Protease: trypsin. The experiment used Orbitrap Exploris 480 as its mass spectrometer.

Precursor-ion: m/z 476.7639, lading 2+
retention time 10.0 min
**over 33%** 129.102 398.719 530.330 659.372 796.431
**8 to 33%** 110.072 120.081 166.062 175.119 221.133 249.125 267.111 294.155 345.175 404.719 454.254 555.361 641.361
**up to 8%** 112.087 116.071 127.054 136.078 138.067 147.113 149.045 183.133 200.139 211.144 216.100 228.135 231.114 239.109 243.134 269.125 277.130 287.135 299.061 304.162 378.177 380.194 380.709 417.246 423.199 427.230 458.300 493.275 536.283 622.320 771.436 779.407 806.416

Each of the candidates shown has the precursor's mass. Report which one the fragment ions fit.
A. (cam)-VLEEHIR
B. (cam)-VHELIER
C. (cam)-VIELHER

The answer is B. b and y ions that find a matching peak: 3 for A, 10 for B and 4 for C.

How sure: highly likely, 85%
Fragment ions: immonium H = 110.07; immonium R-NH3 = 112.09; a1 = 129.10; y1 = 175.12; int EL = 243.13; int HE = 267.11; y2-NH3 = 287.14; b2 = 294.16; y2 = 304.16; int HEL = 380.19; y6 2+ = 398.72; y3 = 417.25; b3 = 423.20; int HELI = 493.28; y4 = 530.33; b4 = 536.28; y5-H2O = 641.36; y5 = 659.37; y6-NH3 = 779.41; y6 = 796.43